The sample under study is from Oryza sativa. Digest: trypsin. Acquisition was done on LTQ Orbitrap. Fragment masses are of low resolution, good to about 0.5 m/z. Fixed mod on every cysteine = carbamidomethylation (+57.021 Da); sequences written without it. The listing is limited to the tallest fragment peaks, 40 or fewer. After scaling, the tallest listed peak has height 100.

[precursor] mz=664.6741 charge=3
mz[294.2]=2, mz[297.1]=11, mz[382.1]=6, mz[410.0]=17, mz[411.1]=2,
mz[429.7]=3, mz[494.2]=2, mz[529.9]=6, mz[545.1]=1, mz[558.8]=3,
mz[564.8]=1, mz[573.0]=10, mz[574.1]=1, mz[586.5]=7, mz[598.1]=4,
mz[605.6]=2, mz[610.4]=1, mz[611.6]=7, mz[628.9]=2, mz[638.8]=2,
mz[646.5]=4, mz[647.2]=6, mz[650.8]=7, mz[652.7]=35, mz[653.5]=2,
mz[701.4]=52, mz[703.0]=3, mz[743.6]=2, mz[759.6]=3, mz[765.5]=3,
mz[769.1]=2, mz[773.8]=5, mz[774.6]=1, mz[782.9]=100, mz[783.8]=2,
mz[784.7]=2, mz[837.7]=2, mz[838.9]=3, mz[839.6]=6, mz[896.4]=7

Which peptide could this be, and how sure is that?
EANLYTEIAEGIHAYGIK
Probability correct: 0.99
Runners-up: nothing close

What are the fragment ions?
297.1 = b3-H2O, 410.0 = b4-H2O, 411.1 = b4-H2O isotope, 429.7 = y8++, 529.9 = y10++, 558.8 = b10-H2O++, 586.5 = y11++, 650.8 = y12++, 652.7 = b12++, 701.4 = y13++, 782.9 = y14++, 839.6 = y15++, 896.4 = y16++

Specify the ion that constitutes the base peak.
m/z 782.9 is y14++: the last 14 residues (YTEIAEGIHAYGIK), charge 2+.

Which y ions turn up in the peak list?
y8, y10, y11, y12, y13, y14, y15 and y16.